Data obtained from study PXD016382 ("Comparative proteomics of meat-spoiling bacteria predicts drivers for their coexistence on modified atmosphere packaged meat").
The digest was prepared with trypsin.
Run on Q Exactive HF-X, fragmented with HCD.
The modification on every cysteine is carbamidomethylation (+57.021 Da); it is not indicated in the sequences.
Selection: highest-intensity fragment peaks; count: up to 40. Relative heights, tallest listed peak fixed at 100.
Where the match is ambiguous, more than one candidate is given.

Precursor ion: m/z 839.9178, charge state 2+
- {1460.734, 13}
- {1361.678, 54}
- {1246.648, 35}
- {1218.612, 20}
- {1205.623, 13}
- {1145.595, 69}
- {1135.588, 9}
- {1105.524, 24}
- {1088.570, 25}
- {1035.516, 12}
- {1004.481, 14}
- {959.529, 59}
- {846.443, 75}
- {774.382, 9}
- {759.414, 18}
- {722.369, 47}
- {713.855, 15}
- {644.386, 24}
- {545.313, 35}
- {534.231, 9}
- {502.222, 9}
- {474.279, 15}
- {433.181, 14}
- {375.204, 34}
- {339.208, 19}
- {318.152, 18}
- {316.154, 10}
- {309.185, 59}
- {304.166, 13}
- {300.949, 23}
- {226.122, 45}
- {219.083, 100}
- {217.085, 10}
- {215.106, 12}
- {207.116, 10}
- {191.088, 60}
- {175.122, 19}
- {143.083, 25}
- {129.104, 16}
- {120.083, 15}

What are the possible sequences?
{"SMVDTGELSDVAVAER": "99%"}

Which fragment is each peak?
{"175.122": "y1", "304.166": "y2", "375.204": "y3", "545.313": "y5", "644.386": "y6", "759.414": "y7", "846.443": "y8", "959.529": "y9", "1088.570": "y10", "1145.595": "y11", "1246.648": "y12", "1361.678": "y13", "1460.734": "y14", "219.083": "b2", "318.152": "b3", "433.181": "b4", "534.231": "b5", "722.369": "y14-17^2", "191.088": "a2", "215.106": "internal-VD", "217.085": "internal-DT", "316.154": "internal-VDT"}